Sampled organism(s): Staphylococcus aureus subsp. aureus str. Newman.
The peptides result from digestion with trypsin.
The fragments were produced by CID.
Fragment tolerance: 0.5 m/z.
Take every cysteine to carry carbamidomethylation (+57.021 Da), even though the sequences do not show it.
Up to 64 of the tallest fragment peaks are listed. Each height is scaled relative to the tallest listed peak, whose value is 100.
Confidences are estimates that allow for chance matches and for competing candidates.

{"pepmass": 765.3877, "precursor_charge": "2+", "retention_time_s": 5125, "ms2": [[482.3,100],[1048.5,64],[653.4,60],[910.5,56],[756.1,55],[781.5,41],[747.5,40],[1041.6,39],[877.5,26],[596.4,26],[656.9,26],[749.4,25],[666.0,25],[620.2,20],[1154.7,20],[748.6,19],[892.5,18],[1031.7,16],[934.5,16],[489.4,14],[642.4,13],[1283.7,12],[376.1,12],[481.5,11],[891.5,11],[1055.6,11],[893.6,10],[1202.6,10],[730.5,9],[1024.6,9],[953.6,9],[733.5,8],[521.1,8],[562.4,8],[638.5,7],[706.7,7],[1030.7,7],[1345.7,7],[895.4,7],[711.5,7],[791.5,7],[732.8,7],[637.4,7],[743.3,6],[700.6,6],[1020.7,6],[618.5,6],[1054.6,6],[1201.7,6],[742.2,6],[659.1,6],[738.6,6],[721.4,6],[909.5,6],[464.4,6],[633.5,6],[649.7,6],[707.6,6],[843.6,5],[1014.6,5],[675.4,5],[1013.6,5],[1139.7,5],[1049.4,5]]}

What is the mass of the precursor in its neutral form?
Taking the proton mass 1.00728 off the m/z and then multiplying by 2 gives 1528.761 Da.

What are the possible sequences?
1. FVELMEQGNPSLR(+10): 99%

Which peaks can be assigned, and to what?
y4 (482.3), b9 (1048.5), y6 (653.4), y8 (910.5), precursor-H2O^2 (756.1), y7 (781.5), y9 (1041.6), b7 (877.5), y5 (596.4), b6 (749.4), b5 (620.2), y10 (1154.7), y8-H2O (892.5), b8 (934.5), b4 (489.4), y11^2 (642.4), y11 (1283.7), b3 (376.1), y8-H2O 13C (893.6), b12 (1345.7), a6 (721.4), y4-H2O (464.4), b9 13C (1049.4)

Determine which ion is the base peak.
The m/z 482.3 peak is y4, meaning the last 4 residues (PSLR), charge 1+.